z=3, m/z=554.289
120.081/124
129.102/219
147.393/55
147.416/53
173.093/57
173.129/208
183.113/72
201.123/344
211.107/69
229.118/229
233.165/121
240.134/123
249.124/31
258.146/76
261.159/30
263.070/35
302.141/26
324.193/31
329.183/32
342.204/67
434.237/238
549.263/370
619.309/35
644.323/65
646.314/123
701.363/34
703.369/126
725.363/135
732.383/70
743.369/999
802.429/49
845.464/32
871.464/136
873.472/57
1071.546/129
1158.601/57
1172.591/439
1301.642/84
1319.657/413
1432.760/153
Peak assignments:
m/z 434.237: y4
m/z 549.263: y5 +N[Deamidated]
m/z 646.314: y6 +P
m/z 743.369: y7 +P
m/z 871.464: y8 +K
m/z 1071.546: y10 +AE
m/z 1172.591: y11 +T
m/z 1319.657: y12 +F
m/z 229.118: b2 +EV
m/z 342.204: b3 +I
m/z 725.363: y7-H2O
m/z 1301.642: y12-H2O
m/z 211.107: b2-H2O
m/z 324.193: b3-H2O
m/z 201.123: a2
m/z 173.093: TA internal
m/z 233.165: IF-CO internal
m/z 240.134: EK-H2O internal
m/z 249.124: FT internal
m/z 258.146: EK internal
m/z 261.159: IF internal
m/z 329.183: AEK internal
m/z 120.081: immonium F
Peptide call: EVIFTAEKPPN[Deamidated]SATR (90%)
PTMs: deamidation on N11; Calculated monoisotopic mass: 1659.8468 Da; Intensity explained: 77%; Organism: Trichoplusia ni; Residues the ladder does not order: E1-V2, A6-E7, S12-R15

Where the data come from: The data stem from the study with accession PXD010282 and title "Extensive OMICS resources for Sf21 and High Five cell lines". The study covers Spodoptera frugiperda and Trichoplusia ni. Sample details: strain: High Five; material: cells; extract: tryptic peptides, high pH reversed-phase prefractionated; method: MaxQuant Andromeda peak list, HCD FTMS. Protease used: trypsin. Note that fragments of known charge are reported as if singly charged.